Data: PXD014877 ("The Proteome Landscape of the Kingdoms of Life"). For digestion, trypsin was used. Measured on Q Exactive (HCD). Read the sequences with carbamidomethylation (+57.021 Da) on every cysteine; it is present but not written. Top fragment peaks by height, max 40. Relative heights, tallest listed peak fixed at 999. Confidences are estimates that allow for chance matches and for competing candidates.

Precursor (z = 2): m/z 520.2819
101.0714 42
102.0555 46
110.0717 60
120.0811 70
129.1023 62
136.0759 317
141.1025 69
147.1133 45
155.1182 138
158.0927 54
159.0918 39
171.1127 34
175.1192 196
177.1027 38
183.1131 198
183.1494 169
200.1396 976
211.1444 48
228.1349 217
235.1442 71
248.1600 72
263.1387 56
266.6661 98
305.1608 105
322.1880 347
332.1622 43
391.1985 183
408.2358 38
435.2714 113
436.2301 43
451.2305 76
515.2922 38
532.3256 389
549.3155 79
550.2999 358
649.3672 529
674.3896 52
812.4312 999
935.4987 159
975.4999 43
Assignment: NLYVVEFR [confident]
Molecular formula: C49H74N12O13; Error: -0.6 ppm; Protein's organism: Gallus gallus; Observed mass: 1038.549 Da; Order not fixed by the main ion series: N1-L2
Labelled peaks:
- 102.0555: immonium E
- 120.0811: immonium F
- 136.0759: immonium Y
- 158.0927: y1-NH3
- 175.1192: y1
- 200.1396: a2
- 228.1349: b2
- 235.1442: int. YV-CO
- 263.1387: int. YV
- 305.1608: y2-NH3
- 322.1880: y2
- 391.1985: b3
- 451.2305: y3
- 550.2999: y4
- 649.3672: y5
- 812.4312: y6